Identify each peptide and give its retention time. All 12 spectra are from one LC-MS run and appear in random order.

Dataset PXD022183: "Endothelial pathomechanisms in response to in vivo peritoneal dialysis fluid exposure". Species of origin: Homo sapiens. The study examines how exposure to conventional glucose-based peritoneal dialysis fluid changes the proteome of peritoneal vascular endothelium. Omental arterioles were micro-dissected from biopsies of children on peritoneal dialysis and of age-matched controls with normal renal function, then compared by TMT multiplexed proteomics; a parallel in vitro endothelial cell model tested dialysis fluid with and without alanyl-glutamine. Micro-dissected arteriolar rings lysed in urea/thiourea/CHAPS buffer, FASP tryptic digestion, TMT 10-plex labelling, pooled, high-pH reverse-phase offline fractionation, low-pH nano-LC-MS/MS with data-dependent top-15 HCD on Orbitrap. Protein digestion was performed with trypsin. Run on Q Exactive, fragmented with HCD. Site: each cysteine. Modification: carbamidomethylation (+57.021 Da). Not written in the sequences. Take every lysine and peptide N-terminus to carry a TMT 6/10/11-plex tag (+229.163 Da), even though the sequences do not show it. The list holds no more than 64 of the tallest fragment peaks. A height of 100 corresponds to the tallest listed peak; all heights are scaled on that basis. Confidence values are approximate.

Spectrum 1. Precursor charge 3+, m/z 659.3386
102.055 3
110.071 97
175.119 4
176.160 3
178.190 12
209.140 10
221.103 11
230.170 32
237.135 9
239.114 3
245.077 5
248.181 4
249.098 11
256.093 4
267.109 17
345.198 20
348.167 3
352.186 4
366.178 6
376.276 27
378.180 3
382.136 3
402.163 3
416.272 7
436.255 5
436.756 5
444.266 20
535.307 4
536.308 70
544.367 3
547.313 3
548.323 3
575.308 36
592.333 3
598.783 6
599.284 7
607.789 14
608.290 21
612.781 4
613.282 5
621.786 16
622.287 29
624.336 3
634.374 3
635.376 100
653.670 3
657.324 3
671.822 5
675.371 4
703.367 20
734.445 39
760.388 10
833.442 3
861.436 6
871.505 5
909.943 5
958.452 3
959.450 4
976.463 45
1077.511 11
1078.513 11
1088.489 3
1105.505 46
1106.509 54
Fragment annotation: y3 635.38 | H immonium 110.07 | y2 536.31 | b8 M+1 1106.51 | b8 1105.51 | b7 976.46 | y4 734.45 | b3 575.31 | whole tag 230.17 | y1 376.28 | b2 444.27 | b4 703.37 | b1 345.20 | int EH 267.11 | b9^2+ 621.79 | int EH-18 249.10 | a8 M+1 1078.51 | a8 1077.51 | b5 760.39 | int HV-28 209.14 | int HV 237.14 | a2 416.27 | b6 861.44 | int EHV 366.18 | b9-18^2+ M+1 613.28 | int DE 245.08 | y5 871.51 | y5^2+ M+1 436.76 | y5^2+ 436.26 | a4 675.37 | b9-18^2+ 612.78 | E immonium 102.06 | b7-18 958.45 | b8-17 1088.49 | precursor-17^3+ 653.67 | int EH-28 239.11 | int EHV-18 348.17 | int DEH 382.14 | int QGTD 402.16 | a6 833.44 | a3 547.31
Matches:
1. DVMQGTDEHVVCK (99%)
Recorded at 53.9 min

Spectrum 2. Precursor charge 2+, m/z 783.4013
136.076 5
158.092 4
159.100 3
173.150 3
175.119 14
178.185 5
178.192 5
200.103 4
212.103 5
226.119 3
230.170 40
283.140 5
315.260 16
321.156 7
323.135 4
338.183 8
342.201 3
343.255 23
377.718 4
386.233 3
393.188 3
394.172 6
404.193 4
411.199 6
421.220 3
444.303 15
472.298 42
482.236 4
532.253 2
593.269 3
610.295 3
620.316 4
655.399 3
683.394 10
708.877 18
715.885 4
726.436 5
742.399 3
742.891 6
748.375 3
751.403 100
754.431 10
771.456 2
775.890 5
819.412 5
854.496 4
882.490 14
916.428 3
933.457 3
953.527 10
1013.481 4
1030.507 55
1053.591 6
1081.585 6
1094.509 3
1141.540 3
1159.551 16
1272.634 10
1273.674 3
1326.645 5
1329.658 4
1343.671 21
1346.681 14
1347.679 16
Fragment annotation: precursor-64^2+ 751.40 | y9-64 1030.51 | b2 472.30 | whole tag 230.17 | b1 343.26 | a1 315.26 | y10-64 1159.55 | a2 444.30 | y1 175.12 | b6 882.49 | b7 953.53 | b5 754.43 | b4 683.39 | y2 338.18 | y2-17 321.16 | int PNAQ 411.20 | b8 1081.59 | a8 1053.59 | int PNA 283.14 | Y immonium 136.08 | y7-64 819.41 | a5 726.44 | int PNAQA 482.24 | y5-64 620.32 | a6 854.50 | y1-17 158.09 | a4 655.40 | y6-64 748.38 | y8-64 933.46 | int PNAQAQ 610.30 | y3-64 421.22 | y9 1094.51
Matches:
1. LEPNAQAQM[+15.9949]YR (99%)
Recorded at 48.3 min

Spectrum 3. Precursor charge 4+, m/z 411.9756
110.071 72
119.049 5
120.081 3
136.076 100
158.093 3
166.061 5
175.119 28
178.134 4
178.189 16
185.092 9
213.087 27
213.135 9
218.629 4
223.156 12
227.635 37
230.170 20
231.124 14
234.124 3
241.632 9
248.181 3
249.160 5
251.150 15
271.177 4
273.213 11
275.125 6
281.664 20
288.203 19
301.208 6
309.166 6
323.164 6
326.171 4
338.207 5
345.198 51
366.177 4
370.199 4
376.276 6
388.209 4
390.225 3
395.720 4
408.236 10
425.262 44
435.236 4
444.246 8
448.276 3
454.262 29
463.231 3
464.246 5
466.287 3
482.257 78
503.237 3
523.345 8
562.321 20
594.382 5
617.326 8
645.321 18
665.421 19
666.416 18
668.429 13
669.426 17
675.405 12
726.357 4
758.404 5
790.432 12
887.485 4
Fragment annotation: Y immonium 136.08 | b2 482.26 | H immonium 110.07 | b1 345.20 | y3 425.26 | a2 454.26 | y1 175.12 | int PD 213.09 | whole tag 230.17 | y4 562.32 | y4^2+ 281.66 | y2 288.20 | b3 645.32 | int LH 251.15 | y6 790.43 | y5 675.41 | int LH-28 223.16 | y3-17 408.24 | y3^2+ 213.14 | b2^2+ 241.63 | int PD-28 185.09 | a3 617.33 | y7^2+ 444.25 | int HH 275.13 | b3^2+ 323.16 | b2-18 464.25 | y5^2+ 338.21 | b4 758.40 | int LPD 326.17 | y7 887.49 | y6^2+ 395.72 | int DLH 366.18 | y2-17 271.18 | int LHH 388.21 | y7-18^2+ 435.24 | y1-17 158.09 | int PDLH 463.23 | int DLHH 503.24
Matches:
1. DHYLPDLHHLR (99%)
Recorded at 55.4 min

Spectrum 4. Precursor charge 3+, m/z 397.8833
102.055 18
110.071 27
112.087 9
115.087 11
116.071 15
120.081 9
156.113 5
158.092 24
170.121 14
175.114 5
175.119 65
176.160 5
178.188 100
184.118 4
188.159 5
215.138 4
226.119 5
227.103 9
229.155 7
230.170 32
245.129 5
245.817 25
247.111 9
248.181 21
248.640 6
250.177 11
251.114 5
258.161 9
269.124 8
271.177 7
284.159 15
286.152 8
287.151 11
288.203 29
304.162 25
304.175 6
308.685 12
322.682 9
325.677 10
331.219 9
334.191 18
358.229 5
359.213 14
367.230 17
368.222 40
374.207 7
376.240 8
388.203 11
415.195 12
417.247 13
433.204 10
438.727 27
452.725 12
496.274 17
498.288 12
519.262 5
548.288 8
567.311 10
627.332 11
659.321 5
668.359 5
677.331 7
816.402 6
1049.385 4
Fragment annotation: y1 175.12 | whole tag 230.17 | y2 288.20 | y1-17 158.09 | E immonium 102.06 | b1 359.21 | y3 417.25 | b2-17 498.29 | b5^2+ 452.73 | b3-17 627.33 | b4^2+ 388.20 | a1 331.22 | b3^2+ 322.68 | R-17 immonium 112.09 | b2^2+ 258.16 | y4 548.29 | y5 677.33 | y2-17 271.18 | y6-17 816.40 | y5-18 659.32
Matches:
1. EREMELR (99%)
Recorded at 37.9 min

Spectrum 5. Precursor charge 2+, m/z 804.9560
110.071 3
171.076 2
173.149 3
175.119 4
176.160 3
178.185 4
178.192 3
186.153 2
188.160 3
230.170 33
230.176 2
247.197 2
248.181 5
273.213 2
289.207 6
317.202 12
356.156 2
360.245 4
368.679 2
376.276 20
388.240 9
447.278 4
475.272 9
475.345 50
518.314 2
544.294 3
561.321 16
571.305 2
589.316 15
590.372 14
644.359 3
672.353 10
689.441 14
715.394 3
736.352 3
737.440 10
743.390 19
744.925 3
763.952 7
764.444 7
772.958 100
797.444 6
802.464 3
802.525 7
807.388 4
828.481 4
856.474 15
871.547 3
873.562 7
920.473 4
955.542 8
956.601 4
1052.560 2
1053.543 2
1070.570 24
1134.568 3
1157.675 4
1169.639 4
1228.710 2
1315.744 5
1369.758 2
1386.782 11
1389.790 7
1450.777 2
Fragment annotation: precursor-64^2+ 772.96 | y2 475.35 | whole tag 230.17 | b9-64 1070.57 | y1 376.28 | b6-64 743.39 | a4 561.32 | b7-64 856.47 | b4 589.32 | y3 590.37 | y4 689.44 | b1 317.20 | b5-64 672.35 | b2 388.24 | b3 475.27 | b8-64 955.54 | y6 873.56 | y5 802.53 | a1 289.21 | y9-64 1157.68 | b6 807.39 | b10-64 1169.64 | a2 360.25 | y7-64 956.60 | b7 920.47 | a3 447.28 | b9 1134.57 | b5 736.35 | y10-64 1228.71 | b4-18 571.31
Matches:
1. SASNM[+15.9949]AIVDVK (99%)
Recorded at 59.8 min

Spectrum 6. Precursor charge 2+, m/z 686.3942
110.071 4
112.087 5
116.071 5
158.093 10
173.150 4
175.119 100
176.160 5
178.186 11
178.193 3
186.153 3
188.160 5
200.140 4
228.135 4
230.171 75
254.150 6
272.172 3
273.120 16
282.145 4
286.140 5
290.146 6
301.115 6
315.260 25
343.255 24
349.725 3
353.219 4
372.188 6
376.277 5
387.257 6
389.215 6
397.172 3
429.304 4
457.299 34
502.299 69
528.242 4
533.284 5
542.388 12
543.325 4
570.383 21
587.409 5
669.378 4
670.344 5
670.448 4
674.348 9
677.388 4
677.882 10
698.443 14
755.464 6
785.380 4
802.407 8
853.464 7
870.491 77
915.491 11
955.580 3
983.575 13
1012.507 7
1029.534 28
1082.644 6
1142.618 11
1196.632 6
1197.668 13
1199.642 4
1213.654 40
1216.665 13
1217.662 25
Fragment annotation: y1 175.12 | b6 870.49 | whole tag 230.17 | y4 502.30 | b2 457.30 | y9 1029.53 | a1 315.26 | b1 343.26 | b3 570.38 | y2-17 273.12 | b4 698.44 | b7 983.58 | b9 1197.67 | a3 542.39 | y8 915.49 | y1-17 158.09 | precursor-17^2+ 677.88 | y6 674.35 | y7 802.41 | y9-17 1012.51 | b6-17 853.46 | y3-17 372.19 | b5 755.46 | y2 290.15 | int QGD 301.12 | b8 1082.64 | y3 389.22 | R-17 immonium 112.09 | int GDI 286.14 | a4 670.45 | a2 429.30 | y7-17 785.38 | precursor-18^2+ 677.39 | int NL-28 200.14 | int NL 228.14 | a7 955.58
Matches:
1. INLQGDIVDR (99%)
Recorded at 72.9 min

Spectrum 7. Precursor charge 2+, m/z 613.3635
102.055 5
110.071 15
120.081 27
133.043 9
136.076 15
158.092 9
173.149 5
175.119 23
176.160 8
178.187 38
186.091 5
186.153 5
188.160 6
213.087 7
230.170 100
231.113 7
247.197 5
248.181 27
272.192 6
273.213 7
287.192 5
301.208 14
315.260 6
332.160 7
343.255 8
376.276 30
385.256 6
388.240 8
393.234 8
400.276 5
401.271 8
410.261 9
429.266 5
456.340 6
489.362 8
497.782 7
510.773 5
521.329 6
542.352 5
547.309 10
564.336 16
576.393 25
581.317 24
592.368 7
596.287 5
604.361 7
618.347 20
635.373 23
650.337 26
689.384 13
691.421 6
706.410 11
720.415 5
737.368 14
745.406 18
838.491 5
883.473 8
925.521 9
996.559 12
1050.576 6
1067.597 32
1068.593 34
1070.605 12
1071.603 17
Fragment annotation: whole tag 230.17 | y1 376.28 | F immonium 120.08 | b4 650.34 | y3 576.39 | b5 737.37 | b1 301.21 | y6 925.52 | b2 388.24 | y2 489.36 | a1 273.21 | precursor-18^2+ 604.36 | y4 691.42 | y5 838.49
Matches:
1. ASFDSLK (99%)
Recorded at 69.4 min

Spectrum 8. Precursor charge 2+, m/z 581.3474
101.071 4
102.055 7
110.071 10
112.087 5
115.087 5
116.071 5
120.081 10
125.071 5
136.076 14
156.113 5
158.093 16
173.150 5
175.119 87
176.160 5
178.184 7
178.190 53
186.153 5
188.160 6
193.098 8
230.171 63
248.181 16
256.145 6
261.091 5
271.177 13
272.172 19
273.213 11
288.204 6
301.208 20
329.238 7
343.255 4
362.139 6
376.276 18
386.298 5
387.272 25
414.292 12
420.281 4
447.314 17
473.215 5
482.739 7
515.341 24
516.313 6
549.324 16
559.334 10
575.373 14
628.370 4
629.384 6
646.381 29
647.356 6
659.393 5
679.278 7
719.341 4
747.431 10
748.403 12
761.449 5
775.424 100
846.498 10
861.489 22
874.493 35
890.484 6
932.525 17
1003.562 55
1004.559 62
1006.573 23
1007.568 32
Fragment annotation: b5 775.42 | y1 175.12 | whole tag 230.17 | b6 874.49 | b4 646.38 | y3 387.27 | b3 515.34 | y7 861.49 | b1 301.21 | y1-17 158.09 | y2-17 271.18 | y6 748.40 | b2 414.29 | a1 273.21 | a6 846.50 | a5 747.43 | E immonium 102.06 | y2 288.20 | y4 516.31 | y5 647.36 | int TME 362.14 | a2 386.30 | R-17 immonium 112.09 | int ME 261.09 | b4-18 628.37
Matches:
1. ALTMEVIR (99%)
Recorded at 77.7 min

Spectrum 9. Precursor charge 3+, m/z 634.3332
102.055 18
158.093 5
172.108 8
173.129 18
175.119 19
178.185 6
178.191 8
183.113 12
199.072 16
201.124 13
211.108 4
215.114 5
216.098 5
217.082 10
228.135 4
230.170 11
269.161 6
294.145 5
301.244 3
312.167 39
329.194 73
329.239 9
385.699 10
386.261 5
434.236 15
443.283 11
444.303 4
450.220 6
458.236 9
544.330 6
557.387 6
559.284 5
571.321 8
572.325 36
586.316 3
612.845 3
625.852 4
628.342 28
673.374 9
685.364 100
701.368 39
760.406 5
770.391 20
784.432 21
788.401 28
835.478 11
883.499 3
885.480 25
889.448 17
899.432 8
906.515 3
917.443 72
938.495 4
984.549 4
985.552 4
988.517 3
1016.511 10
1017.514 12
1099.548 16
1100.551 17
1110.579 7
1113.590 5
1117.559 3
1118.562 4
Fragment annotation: y7 685.36 | y3 329.19 | b7 917.44 | b5 701.37 | y3-17 312.17 | b4 572.33 | y6 628.34 | b6 788.40 | y9 885.48 | y8 784.43 | b6-18 770.39 | y1 175.12 | int VT-28 173.13 | E immonium 102.06 | b9-18 M+1 1100.55 | a7 889.45 | b9-18 1099.55 | int ES-18 199.07 | y9-18^2+ 434.24 | int VT 201.12 | int VT-18 183.11 | b8 M+1 1017.51 | whole tag 230.17 | b3 443.28 | b8 1016.51 | int ES 217.08 | y4 458.24 | a5 673.37 | b1 329.24 | b7-18 899.43 | y5 571.32 | a4 544.33 | y2-17 215.11 | y11 1113.59 | y1-17 158.09 | a6 760.41 | b2 386.26 | y10 M+1 985.55 | y10 984.55 | int GGL 228.14 | b9 M+1 1118.56 | b9 1117.56 | a1 301.24 | a8 988.52
Matches:
1. VGGEESEVTVGGLEPGR (99%)
Recorded at 65.6 min

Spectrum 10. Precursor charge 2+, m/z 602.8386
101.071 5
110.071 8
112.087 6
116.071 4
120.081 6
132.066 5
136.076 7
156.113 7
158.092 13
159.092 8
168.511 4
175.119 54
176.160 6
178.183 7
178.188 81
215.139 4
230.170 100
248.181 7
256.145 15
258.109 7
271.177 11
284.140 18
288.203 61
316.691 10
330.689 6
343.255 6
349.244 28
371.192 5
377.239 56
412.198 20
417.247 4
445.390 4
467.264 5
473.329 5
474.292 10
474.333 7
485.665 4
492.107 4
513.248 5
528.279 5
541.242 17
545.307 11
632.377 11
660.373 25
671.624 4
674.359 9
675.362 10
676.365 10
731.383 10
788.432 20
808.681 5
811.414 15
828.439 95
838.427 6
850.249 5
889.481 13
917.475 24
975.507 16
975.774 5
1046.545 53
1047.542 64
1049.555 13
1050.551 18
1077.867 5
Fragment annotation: whole tag 230.17 | y6 828.44 | y2 288.20 | b1 377.24 | y1 175.12 | a1 349.24 | b3 660.37 | b5 917.48 | b4 788.43 | int PWQ 412.20 | int PW 284.14 | int PWQE 541.24 | int PW-28 256.15 | y6-17 811.41 | a5 889.48 | y1-17 158.09 | a3 632.38 | y2-17 271.18 | y4 545.31 | y5 731.38 | b2 474.29 | W immonium 159.09 | int QE 258.11 | F immonium 120.08 | R-17 immonium 112.09 | int QEL 371.19 | y4-17 528.28 | Q immonium 101.07 | y3 417.25
Matches:
1. FPWQELR (99%)
Recorded at 96.4 min

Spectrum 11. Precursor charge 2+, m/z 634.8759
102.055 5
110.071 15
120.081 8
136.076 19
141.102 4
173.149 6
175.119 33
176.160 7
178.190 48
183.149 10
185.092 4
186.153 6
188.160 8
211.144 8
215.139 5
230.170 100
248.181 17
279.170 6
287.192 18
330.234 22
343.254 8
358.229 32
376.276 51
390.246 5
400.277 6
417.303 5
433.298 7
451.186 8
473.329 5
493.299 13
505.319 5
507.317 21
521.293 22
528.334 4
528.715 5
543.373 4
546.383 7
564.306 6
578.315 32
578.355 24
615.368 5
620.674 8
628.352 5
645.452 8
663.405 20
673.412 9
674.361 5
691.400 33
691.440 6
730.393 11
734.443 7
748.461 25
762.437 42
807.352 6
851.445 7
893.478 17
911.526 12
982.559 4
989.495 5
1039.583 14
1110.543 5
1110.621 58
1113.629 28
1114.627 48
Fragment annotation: whole tag 230.17 | y1 376.28 | b6 762.44 | b5 691.40 | b2 358.23 | b4 578.32 | y5 748.46 | y3 578.36 | a2 330.23 | b3 521.29 | y2 507.32 | a5 663.41 | Y immonium 136.08 | b1 287.19 | b7 893.48 | a3 493.30 | y6 911.53 | a6 734.44 | y4 691.44 | y7 982.56
Matches:
1. GAYGLAMK (99%)
Recorded at 70.3 min

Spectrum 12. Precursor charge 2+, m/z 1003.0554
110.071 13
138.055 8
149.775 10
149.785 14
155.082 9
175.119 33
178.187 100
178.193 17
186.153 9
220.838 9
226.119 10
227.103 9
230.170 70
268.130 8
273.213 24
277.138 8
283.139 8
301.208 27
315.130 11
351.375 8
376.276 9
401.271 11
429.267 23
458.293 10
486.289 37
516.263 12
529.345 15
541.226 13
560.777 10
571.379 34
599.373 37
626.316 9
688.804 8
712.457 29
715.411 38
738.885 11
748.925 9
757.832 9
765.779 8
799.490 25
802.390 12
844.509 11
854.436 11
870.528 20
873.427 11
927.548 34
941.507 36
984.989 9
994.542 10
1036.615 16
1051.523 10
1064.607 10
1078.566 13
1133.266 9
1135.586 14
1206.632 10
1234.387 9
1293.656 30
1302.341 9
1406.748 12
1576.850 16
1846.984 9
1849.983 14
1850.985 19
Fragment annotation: whole tag 230.17 | y6 715.41 | b4 599.37 | b3 486.29 | y8 941.51 | a4 571.38 | b8 927.55 | y1 175.12 | y12 1293.66 | b5 712.46 | b1 301.21 | b6 799.49 | a1 273.21 | b2 429.27 | b7 870.53 | y15 1576.85 | a9 1036.62 | y4 529.35 | y10 1135.59 | H immonium 110.07 | y9 1078.57 | int PEGEQ 541.23 | y13 1406.75 | a2 401.27 | int GEQ 315.13 | b13^2+ 738.89 | b9 1064.61 | y11 1206.63 | precursor-17^2+ 994.54 | a3 458.29 | int PE 227.10
Matches:
1. AQGLLSAGHPEGEQIIR (99%)
Recorded at 67.5 min